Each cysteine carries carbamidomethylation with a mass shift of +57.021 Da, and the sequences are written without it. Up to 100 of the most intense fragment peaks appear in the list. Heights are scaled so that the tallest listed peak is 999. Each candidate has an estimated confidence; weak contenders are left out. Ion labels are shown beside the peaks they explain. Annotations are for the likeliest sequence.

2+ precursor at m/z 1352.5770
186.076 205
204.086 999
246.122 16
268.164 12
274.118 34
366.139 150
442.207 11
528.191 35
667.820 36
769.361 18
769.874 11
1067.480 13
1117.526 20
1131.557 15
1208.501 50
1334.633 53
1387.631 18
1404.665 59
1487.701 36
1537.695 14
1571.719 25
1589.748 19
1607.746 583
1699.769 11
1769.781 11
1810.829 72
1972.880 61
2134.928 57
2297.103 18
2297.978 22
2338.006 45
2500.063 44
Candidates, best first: no confident match
Measured neutral mass: 2703.139 Da

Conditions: Taxon: Homo sapiens. Sample conditions: material: wound fluid; clinical group: fingertip amputation wound; treatment: silicone finger cap. Protease for the digest: trypsin. The mass spectrometer was Q Exactive HF.